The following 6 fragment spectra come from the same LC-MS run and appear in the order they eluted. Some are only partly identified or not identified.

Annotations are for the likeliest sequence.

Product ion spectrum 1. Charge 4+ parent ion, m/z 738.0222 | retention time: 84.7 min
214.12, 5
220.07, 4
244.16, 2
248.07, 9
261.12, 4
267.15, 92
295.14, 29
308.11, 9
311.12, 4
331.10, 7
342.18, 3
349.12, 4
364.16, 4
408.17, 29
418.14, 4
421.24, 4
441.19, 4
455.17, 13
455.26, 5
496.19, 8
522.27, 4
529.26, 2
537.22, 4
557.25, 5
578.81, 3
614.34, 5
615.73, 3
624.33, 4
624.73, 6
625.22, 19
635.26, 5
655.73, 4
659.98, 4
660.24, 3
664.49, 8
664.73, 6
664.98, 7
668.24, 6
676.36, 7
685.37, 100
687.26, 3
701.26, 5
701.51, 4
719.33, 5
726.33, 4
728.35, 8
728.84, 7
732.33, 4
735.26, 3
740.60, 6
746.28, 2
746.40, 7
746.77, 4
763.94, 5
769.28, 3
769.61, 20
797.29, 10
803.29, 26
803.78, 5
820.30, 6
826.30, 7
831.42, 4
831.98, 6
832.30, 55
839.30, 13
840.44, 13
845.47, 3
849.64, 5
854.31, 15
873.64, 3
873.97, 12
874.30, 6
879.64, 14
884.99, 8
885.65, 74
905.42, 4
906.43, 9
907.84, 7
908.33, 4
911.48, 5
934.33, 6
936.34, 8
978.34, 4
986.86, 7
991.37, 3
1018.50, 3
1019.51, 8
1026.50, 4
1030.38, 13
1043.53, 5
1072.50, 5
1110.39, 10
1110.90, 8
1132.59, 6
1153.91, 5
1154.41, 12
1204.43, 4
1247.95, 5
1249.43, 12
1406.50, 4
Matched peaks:
220.07: int. C(+57.02)S-CO
248.07: int. C(+57.02)S
267.15: a2
295.14: b2
308.11: int. FC(+57.02)
331.10: int. C(+57.02)ST-H2O
349.12: int. C(+57.02)ST
364.16: y3
455.17: b3
496.19: y9²⁺
615.73: y11-H2O²⁺
624.73: y11²⁺
664.49: y24⁴⁺
668.24: y6
687.26: y19³⁺
701.26: y25⁴⁺
701.51: y25⁴⁺ iso1
740.60: y20³⁺
746.77: y13²⁺
769.61: y21³⁺
797.29: y7
803.29: y22³⁺
803.78: y14²⁺
832.30: y23³⁺
839.30: y15²⁺
854.31: y8
885.65: y24³⁺
907.84: y16²⁺
936.34: y17²⁺
978.34: y18-NH3²⁺
986.86: y18²⁺
991.37: y9
1030.38: y19²⁺
1110.39: y20²⁺
1153.91: y21²⁺
1154.41: y21²⁺ iso1
1204.43: y22²⁺
1247.95: y23²⁺
Best candidate: FFC(+57.02)STSC(+57.02)STGHANN(+0.98)EPC(+57.02)HGEGSC(+57.02)GC(+57.02)K
P(correct): 30%
Other possibilities: FFC(+57.02)STSC(+57.02)STGHAN(+0.98)NEPC(+57.02)HGEGSC(+57.02)GC(+57.02)K [20%]; other [50%]
The peaks do not settle the modification site.

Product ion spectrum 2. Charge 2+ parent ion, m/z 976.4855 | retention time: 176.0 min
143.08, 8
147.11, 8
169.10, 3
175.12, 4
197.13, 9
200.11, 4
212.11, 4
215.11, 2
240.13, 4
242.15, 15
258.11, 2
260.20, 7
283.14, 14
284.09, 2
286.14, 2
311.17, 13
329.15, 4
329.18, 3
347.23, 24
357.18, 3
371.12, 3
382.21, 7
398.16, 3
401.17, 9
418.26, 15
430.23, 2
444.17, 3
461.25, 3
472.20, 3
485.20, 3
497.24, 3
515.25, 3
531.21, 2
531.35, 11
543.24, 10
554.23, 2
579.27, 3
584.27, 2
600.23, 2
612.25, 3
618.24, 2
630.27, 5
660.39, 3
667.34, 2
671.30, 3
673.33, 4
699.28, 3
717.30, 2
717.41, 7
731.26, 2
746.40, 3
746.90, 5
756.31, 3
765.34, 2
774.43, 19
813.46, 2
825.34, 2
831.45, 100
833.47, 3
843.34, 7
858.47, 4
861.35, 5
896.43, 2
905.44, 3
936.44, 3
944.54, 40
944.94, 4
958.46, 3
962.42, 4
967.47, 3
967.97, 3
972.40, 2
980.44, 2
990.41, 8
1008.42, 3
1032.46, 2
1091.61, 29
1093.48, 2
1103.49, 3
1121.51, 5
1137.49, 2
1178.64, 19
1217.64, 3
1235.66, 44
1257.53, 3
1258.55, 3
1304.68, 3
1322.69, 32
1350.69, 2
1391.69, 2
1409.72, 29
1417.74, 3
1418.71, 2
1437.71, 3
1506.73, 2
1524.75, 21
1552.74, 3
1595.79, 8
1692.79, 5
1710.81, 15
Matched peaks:
143.08: b2
147.11: y1
242.15: b3
260.20: y2
347.23: y3
357.18: b4
401.17: int. VS(+27.99)AD
418.26: y4
531.35: y5
543.24: b6
612.25: b7-H2O
630.27: b7
660.39: y6
717.30: b8
717.41: y7
756.31: b9-H2O
774.43: y8
831.45: y9
843.34: b10-H2O
861.35: b10
896.43: y19-H2O²⁺
905.44: y19²⁺
944.54: y10
967.47: parent-H2O²⁺
967.97: parent-NH3²⁺
990.41: b11-H2O
1008.42: b11
1091.61: y11
1103.49: b12-H2O
1121.51: b12
1178.64: y12
1217.64: y13-H2O
1235.66: y13
1304.68: y14-H2O
1322.69: y14
1409.72: y15
1506.73: y16-H2O
1524.75: y16
1595.79: y17
1710.81: y18
Best candidate: AAVS(+27.99)ADSSGSFIGGGELASLK
P(correct): 85%
Other possibilities: other [15%]

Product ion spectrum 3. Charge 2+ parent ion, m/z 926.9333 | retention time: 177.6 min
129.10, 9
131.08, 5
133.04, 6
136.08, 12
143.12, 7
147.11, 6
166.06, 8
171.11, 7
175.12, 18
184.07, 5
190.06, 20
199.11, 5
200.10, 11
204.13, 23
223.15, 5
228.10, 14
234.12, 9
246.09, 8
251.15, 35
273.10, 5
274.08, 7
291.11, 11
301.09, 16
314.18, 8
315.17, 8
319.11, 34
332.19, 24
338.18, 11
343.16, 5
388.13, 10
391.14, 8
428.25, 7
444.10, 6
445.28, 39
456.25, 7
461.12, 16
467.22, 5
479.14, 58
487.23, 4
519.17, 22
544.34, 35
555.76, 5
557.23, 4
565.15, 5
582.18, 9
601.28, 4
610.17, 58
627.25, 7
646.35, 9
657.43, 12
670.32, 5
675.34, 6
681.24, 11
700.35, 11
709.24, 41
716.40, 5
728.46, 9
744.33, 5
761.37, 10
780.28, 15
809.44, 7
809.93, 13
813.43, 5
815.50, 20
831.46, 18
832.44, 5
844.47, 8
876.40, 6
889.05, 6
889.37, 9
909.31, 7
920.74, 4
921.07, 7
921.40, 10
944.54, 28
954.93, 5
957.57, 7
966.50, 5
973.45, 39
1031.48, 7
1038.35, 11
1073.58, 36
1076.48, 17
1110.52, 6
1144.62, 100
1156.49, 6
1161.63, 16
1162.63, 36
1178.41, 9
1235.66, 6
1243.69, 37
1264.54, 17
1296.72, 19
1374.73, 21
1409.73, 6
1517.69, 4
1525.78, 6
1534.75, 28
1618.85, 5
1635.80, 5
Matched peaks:
129.10: y1-H2O
133.04: imm. C(cam)
143.12: int. VA-CO
147.11: y1
171.11: int. VA
190.06: a1
204.13: y2
291.11: a2
301.09: b2-H2O
314.18: y3-H2O
315.17: y3-NH3
319.11: b2
332.19: y3
391.14: int. C(+57.02)MV
428.25: y4-NH3
445.28: y4
461.12: b3-H2O
479.14: b3
544.34: y5
582.18: a4
610.17: b4
657.43: y6
709.24: b5
728.46: y7
780.28: b6
815.50: y8
944.54: y9
1073.58: y10
1144.62: y11
1243.69: y12
1374.73: y13
1534.75: y14
1635.80: y15
Best candidate: (+57.02)-C(+57.02)TC(+57.02)MVAEESAIVLQGK
P(correct): 90%

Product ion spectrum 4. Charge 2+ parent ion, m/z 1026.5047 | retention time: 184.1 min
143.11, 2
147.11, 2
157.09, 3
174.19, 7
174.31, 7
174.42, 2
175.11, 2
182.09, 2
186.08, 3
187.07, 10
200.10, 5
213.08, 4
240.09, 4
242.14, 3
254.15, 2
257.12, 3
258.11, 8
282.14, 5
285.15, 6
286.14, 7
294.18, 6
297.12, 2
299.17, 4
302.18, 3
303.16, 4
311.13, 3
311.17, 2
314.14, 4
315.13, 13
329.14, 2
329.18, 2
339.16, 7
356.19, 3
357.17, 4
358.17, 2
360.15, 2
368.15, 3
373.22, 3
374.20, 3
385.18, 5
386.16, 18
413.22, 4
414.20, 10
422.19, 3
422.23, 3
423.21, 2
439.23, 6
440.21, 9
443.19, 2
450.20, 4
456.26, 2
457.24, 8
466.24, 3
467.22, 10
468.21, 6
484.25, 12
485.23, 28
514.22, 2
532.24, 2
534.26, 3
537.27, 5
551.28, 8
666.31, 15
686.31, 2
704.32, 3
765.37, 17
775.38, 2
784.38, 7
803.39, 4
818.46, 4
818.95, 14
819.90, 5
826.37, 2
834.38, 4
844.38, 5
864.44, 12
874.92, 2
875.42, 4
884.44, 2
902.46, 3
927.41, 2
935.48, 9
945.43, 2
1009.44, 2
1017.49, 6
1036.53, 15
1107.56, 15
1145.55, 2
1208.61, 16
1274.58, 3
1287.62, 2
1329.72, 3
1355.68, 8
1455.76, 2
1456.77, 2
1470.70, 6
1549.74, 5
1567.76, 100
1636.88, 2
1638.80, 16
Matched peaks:
258.11: int. Q(+0.98)Q
286.14: b3
294.18: y2
315.13: int. GQ(+0.98)Q
360.15: int. PDF
386.16: int. GQ(+0.98)QA
414.20: b4
457.24: a5
467.22: b5-H2O
485.23: b5
532.24: int. PDFTA
534.26: y4-NH3
551.28: y4
666.31: y5
765.37: y6
775.38: y14-H2O²⁺
784.38: y14²⁺
819.90: y15²⁺
826.37: b8-H2O
844.38: b8
864.44: y7
874.92: y16-H2O²⁺
875.42: y16-NH3²⁺
935.48: y8
945.43: b9
1017.49: parent-H2O²⁺
1036.53: y9
1107.56: y10
1208.61: y11
1287.62: b13
1355.68: y12
1470.70: y13
1549.74: y14-H2O
1567.76: y14
1638.80: y15
Best candidate: VGQ(+0.98)QAPDFTATAVVDQEFK
P(correct): 65%
Other possibilities: VGQQ(+0.98)APDFTATAVVDQEFK [25%]; VGQQAPDFTATAVVDQEFK picked at isotope +1 [5%]

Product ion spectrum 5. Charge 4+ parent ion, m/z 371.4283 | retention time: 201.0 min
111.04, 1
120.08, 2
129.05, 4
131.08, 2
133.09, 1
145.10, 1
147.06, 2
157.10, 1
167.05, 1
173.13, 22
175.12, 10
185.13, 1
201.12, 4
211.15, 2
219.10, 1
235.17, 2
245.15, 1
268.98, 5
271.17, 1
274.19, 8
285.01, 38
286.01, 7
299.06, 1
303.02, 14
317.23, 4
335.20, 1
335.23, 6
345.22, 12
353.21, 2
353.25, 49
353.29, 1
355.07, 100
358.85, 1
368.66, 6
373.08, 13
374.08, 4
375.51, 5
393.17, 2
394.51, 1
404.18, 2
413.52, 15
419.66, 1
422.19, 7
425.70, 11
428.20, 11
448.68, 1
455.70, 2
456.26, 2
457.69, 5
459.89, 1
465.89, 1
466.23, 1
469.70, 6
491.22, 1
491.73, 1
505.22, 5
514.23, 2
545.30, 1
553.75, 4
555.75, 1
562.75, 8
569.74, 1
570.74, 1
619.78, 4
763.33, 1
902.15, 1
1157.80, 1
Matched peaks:
173.13: a2
175.12: y1
201.12: b2
274.19: y2
345.22: y3
448.68: y8-H2O²⁺
456.26: y4-H2O
457.69: y8²⁺
505.22: y9-H2O²⁺
514.23: y9²⁺
545.30: y5
553.75: y10-H2O²⁺
562.75: y10²⁺
Best candidate: SLGTPLEAMAEAVR, carrying a calcium ion in place of two protons (+37.947 Da) at an undetermined site
P(correct): 90%

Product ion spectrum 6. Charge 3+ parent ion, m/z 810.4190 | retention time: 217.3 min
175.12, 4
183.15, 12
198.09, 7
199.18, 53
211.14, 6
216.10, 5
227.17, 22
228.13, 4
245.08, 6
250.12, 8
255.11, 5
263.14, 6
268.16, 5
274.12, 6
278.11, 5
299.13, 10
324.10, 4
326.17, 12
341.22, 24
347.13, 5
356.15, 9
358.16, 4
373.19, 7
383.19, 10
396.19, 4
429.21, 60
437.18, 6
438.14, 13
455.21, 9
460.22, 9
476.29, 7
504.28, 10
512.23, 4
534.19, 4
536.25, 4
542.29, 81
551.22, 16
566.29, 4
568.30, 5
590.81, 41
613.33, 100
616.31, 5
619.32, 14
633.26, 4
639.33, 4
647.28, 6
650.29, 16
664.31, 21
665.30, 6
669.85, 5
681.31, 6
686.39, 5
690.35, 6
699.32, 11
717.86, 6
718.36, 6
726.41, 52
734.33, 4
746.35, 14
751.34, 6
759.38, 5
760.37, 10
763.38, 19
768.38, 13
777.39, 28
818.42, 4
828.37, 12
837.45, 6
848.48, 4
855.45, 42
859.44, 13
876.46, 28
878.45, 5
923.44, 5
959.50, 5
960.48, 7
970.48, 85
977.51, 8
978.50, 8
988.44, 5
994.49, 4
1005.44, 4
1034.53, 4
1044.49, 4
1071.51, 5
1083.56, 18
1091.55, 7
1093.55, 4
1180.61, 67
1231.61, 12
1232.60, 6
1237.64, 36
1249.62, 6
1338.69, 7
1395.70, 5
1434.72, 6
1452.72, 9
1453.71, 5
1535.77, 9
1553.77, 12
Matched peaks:
183.15: int. PL-CO
198.09: int. TGG-H2O
199.18: a2
211.14: int. PL
216.10: int. TGG
227.17: b2
228.13: int. IN
245.08: int. DE
250.12: int. NY-CO
263.14: y5-NH3²⁺
268.16: int. GPL
274.12: int. C(+57.02)L
278.11: int. NY
324.10: int. YC(+57.02)
326.17: int. PLD
341.22: b3
358.16: int. LDE
373.19: int. C(+57.02)LV
383.19: int. GPLD
396.19: int. IN(-17.03)GQ
429.21: y4
437.18: int. YC(+57.02)L
438.14: int. NYC(+57.02)
455.21: int. PLDE
476.29: a4
504.28: b4
536.25: int. YC(+57.02)LV
542.29: y5
551.22: int. INYC(+57.02)
568.30: int. PLDEL
590.81: y11²⁺
613.33: y6
619.32: y12²⁺
639.33: int. PLDELA
647.28: b5-NH3
664.31: b5
669.85: y13²⁺
717.86: y15-H2O²⁺
718.36: y15-H2O²⁺ iso1
726.41: y7
759.38: b6-H2O
760.37: b6-NH3
768.38: y16-H2O²⁺
777.39: b6
818.42: y17-NH3²⁺
837.45: y8-H2O
855.45: y8
859.44: b7-NH3
876.46: b7
959.50: b8-H2O
960.48: b8-NH3
970.48: y9
977.51: b8
1034.53: b9
1083.56: y10
1091.55: b10
1180.61: y11
1231.61: b12-H2O
1232.60: b12-NH3
1237.64: y12
1249.62: b12
1338.69: y13
1395.70: y14
1434.72: y15-H2O
1452.72: y15
1535.77: y16-H2O
1553.77: y16
Best candidate: LINYC(+57.02)LVTGGTGPLDELAIN(-17.03)GQK
P(correct): 60%
Other possibilities: LINYC(+57.02)LVTGGTGPLDELAINGQ(-17.03)K [10%]; other [30%]
The peaks do not settle the modification site.

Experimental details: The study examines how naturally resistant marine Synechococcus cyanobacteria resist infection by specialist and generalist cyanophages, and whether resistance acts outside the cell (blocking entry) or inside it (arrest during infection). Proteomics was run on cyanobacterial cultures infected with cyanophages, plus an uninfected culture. Proteins extracted in 2% SDC with sonication, reduced, alkylated and digested twice with trypsin, desalted on C18 tips; label-free reverse-phase nanoLC (180 min gradient) on a Q Exactive Plus, positive mode, top-10 HCD. Sample conditions: organism: Synechococcus; treatment: cyanophage infection. Digest: trypsin. Which fragmentation method? HCD.